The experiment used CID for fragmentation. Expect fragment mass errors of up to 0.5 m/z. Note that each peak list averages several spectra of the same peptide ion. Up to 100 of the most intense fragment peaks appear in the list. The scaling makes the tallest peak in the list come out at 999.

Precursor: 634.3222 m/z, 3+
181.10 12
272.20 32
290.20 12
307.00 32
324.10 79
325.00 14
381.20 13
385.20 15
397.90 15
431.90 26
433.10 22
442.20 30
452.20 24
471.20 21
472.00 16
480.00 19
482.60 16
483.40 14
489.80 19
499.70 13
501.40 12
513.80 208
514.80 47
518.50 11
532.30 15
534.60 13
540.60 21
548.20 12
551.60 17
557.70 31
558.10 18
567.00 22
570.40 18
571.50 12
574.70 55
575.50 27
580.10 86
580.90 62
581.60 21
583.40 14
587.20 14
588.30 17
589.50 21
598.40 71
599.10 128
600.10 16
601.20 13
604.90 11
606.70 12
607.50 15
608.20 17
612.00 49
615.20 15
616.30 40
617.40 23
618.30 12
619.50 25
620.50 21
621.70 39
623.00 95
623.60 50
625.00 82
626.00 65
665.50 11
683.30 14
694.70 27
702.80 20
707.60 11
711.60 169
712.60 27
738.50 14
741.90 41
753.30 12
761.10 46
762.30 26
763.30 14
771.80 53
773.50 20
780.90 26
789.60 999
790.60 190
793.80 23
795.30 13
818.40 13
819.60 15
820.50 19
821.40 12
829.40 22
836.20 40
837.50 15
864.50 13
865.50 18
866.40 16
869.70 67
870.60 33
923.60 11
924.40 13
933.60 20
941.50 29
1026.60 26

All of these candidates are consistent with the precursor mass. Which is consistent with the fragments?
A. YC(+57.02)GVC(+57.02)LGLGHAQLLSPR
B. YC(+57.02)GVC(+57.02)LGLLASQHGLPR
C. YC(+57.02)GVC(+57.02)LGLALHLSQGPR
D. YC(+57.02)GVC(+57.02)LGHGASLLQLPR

It is B, YC(+57.02)GVC(+57.02)LGLLASQHGLPR. Per candidate, the matched b and y ions number 14 for A, 19 for B, 14 for C and 15 for D.

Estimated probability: 99%
Matched peaks: 272.20: y2, 324.10: b2, 442.20: y4, 580.10: y16³⁺, 711.60: y13²⁺, 761.10: y14²⁺, 789.60: y15²⁺, 869.70: y16²⁺